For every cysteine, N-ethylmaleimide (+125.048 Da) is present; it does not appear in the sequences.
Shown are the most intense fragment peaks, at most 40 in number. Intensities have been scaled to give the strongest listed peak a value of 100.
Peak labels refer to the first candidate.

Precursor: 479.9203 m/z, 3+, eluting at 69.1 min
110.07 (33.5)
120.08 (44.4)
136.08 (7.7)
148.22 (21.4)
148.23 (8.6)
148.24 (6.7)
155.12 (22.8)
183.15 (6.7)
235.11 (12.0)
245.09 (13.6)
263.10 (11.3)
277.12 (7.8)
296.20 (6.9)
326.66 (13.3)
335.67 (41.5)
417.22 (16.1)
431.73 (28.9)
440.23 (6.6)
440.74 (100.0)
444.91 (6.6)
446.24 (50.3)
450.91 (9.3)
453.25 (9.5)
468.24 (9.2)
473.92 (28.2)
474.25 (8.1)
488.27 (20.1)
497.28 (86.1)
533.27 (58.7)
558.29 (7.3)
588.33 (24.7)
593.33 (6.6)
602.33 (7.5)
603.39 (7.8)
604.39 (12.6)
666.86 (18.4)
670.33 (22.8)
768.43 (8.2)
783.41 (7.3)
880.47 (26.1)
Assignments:
446.24  y4
533.27  y5
670.33  y6
335.67  y6(2+)
783.41  y7
880.47  y8
440.74  y8(2+)
497.28  y9(2+)
588.33  y11(2+)
263.10  b2
558.29  b5
768.43  b7
453.25  b8(2+)
326.66  y6-18(2+)
431.73  y8-18(2+)
488.27  y9-18(2+)
245.09  b2-18
235.11  a2
473.92  precursor-18(3+)
474.25  precursor-17(3+)
296.20  int. S(-18.01)IL
110.07  imm(H)
120.08  imm(F)
Best match: DFS(-18.01)ILPLHSPSSR (likely, 80%) / D(-18.01)FSILPLHSPSSR (unlikely, 5%) / none of these (unlikely, 15%)
Observed mass: 1436.739 Da

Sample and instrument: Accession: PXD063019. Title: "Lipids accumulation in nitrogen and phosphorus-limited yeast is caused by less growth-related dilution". The study's record names Yarrowia lipolytica and Rhodotorula toruloides. Conditions of this sample: strain: IFO0880; material: cells; method: label-free data-dependent acquisition, Orbitrap Fusion Lumos. The proteins underwent trypsin digestion. Precursor fragmentation: HCD.